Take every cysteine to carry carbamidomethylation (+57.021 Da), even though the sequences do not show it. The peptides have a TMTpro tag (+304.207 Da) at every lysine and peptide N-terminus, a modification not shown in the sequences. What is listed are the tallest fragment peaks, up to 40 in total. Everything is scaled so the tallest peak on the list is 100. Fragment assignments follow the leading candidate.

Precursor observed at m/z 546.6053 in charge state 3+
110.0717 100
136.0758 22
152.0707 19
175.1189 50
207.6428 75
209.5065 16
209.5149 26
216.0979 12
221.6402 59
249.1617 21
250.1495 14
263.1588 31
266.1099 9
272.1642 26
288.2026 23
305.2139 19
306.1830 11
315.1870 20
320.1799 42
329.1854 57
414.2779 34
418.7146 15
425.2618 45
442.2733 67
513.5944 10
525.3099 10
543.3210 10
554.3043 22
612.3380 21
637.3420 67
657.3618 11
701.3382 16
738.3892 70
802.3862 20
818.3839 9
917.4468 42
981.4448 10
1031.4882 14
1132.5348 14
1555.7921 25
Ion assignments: immonium H (110.0717), immonium Y (136.0758), y1 (175.1189), int TN (216.0979), b1++ (221.6402), b2-H2O++ (263.1588), b2++ (272.1642), y2 (288.2026), whole tag (305.2139), b3-H2O++ (320.1799), b3++ (329.1854), a1 (414.2779), y3 (425.2618), b1 (442.2733), b2-H2O (525.3099), b2 (543.3210), y4 (554.3043), b3 (657.3618), y6 (818.3839), y7 (981.4448)
Top hit: HTNYTM(diox)EHIR (strong, 90%)
Modified residues: dioxidation on M6
Monoisotopic mass: 1636.7952 Da
Mass error: -0.7 ppm
Matched intensity: 56%
Bond coverage: 8 of 9
Residues the ladder does not order: T5-M6

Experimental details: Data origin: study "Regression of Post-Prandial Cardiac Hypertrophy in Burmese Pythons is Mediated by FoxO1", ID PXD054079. The sample analysed here came from Python bivittatus. Sample conditions: material: heart ventricle tissue; mixed: pooled feeding timepoints (TMT multiplex). Proteins were subjected to digestion with trypsin. Spectrometer: Q Exactive HF-X. Peaks come from MaxQuant's processed lists, in which most multiply charged fragments are given as 1+.